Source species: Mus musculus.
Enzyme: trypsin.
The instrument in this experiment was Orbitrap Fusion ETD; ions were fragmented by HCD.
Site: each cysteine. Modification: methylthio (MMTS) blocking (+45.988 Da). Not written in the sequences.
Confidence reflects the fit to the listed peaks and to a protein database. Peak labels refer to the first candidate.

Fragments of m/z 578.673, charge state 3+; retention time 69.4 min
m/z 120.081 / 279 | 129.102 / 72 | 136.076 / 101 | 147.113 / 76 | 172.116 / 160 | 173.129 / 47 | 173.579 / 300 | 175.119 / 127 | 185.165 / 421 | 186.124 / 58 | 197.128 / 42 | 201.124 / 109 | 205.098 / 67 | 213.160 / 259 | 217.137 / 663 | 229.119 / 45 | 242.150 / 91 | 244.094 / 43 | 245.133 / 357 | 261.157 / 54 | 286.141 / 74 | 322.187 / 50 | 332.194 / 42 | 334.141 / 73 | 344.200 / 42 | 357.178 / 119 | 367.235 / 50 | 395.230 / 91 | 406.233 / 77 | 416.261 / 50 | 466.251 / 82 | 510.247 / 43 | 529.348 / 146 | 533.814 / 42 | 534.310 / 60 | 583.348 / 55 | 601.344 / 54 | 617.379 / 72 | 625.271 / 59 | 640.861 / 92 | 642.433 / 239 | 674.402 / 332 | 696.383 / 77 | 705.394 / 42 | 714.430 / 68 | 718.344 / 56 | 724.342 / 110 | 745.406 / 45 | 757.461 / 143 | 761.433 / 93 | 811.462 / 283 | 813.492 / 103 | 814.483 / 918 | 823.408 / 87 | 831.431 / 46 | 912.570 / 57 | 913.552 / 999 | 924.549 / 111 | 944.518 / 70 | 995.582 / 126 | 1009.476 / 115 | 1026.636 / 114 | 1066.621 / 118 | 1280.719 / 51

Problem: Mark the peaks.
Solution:
mz,ion
120.081,imm(F)
175.119,y_1
185.165,a_2
213.160,b_2
242.150,int. VAA
286.141,int. DVA
322.187,y_2
357.178,int. LQD
406.233,y_7++
533.814,y_10++
583.348,y_11++
617.379,y_5
640.861,y_12++
674.402,y_6
696.383,y_13-NH3++
761.433,y_14++
811.462,y_7
924.549,y_8
995.582,y_9
1066.621,y_10
1280.719,y_12

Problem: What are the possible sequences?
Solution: {"LVLQDVAALHGPVVFR": 0.99}

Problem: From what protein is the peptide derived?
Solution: L-amino-acid oxidase (Il4i1, O09046), residues 415 to 430.

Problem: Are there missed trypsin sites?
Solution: No, none.

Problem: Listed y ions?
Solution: y1, y2, y5, y6, y7, y8, y9, y10, y11, y12 and y14.